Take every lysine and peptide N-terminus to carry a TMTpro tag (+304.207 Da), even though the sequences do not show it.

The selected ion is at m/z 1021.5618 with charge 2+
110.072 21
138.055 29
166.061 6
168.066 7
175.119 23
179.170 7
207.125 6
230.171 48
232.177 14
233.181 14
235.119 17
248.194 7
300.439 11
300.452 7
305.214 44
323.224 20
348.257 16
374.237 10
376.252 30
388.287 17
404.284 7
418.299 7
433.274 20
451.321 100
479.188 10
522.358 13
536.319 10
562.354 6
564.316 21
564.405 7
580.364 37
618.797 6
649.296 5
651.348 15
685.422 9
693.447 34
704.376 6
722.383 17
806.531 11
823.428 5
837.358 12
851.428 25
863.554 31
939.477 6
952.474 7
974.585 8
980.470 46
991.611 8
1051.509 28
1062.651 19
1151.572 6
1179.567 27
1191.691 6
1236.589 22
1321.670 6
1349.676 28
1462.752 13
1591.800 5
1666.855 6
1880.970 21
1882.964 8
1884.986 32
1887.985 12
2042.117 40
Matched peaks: 451.32 y(1), 980.47 b(7), 305.21 intact tag, 2042.12 precursor, 580.36 y(2), 693.45 y(3), 863.55 y(5), 376.25 b(1), 1349.68 b(11), 1051.51 b(8), 1179.57 b(9), 851.43 b(6), 1236.59 b(10), 564.32 b(3), 433.27 b(2), 1062.65 y(7), 722.38 b(5), 348.26 a(1), 651.35 b(4), 1462.75 b(12), 806.53 y(4), 536.32 a(3), 991.61 y(6), 974.59 y(6)-NH3, 952.47 a(7), 704.38 b(5)-H2O, 1191.69 y(8), 1151.57 a(9), 562.35 y(2)-H2O, 1321.67 a(11), 1666.86 y(13), 1591.80 b(13), 823.43 a(6)
Assignment: AGMSAEQ(deam)AQGLLEK, probability 0.99
Chemical formula: C75[13C]14H150N18[15N]4O29S; Calculated mass: 2041.1011 Da; Share of listed intensity explained: 63%; Cleavages seen: 13 of 13; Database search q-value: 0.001; Observed mass: 2041.109 Da; Residues whose order the peaks leave open: none

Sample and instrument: Taxon: Homo sapiens. The protease used was trypsin. Note that the instrument was Q Exactive HF-X. Where isotope peaks gave a fragment's charge, it was converted to its singly charged m/z.